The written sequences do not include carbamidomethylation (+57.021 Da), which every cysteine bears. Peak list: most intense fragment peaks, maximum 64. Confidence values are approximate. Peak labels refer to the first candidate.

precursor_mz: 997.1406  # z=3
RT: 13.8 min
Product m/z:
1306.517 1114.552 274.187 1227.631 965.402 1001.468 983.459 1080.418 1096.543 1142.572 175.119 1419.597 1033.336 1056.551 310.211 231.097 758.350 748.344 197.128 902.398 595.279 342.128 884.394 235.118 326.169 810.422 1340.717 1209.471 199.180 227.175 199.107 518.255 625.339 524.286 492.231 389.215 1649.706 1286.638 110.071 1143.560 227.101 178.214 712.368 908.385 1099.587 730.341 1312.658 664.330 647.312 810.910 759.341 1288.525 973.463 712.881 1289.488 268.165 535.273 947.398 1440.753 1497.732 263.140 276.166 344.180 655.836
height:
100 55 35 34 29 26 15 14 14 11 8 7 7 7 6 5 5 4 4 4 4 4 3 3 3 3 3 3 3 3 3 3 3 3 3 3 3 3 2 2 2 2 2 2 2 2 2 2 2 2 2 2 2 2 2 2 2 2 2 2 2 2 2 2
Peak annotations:
mz,ion
1306.52,y11
1114.55,b10
274.19,y2
1227.63,b11
965.40,y8
1001.47,b9
983.46,b9-H2O
1080.42,y9
1096.54,b10-H2O
175.12,y1
1419.60,y12
231.10,int(TE)
758.35,b6
748.34,y6
902.40,b8
595.28,b5
342.13,int(PED)
884.39,b8-H2O
326.17,int(ITE-H2O)
1340.72,b12
1209.47,y10
199.18,int(LL-CO)
227.18,int(LL)
199.11,int(PE-CO)
518.26,y4
492.23,b9-H2O²⁺
389.22,y3
1649.71,y14
110.07,imm(H)
227.10,int(PE)
712.37,b13-H2O²⁺
908.39,y7
730.34,y6-H2O
1288.53,y11-H2O
712.88,b13-NH3²⁺
1289.49,y11-NH3
947.40,y8-H2O
344.18,int(ITE)
First choice: EQSLHYGSVLLITELPEDGCTEEDVR
How sure: 0.99
Other possibilities: n/a
PTMs: only the fixed ones
Molecular formula: C127H201N33O48S
Theoretical neutral mass: 2988.4022 Da
Intensity explained: 84%
Cleavages seen: 18 of 25
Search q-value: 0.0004

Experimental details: The digesting enzyme was trypsin. Instrument for these spectra: Orbitrap Fusion Lumos.